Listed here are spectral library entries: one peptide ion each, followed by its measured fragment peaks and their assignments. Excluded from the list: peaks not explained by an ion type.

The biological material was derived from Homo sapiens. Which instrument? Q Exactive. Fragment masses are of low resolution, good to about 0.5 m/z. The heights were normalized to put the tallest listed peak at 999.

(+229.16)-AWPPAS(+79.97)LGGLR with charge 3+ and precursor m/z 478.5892
157.11 223 y1-H2O
173.15 177 y3²⁺
175.12 999 y1
273.21 162 a1
345.20 391 y3
402.22 381 y4
487.31 247 b2
515.30 544 y5
516.31 106 y5+i
Conf.: 99%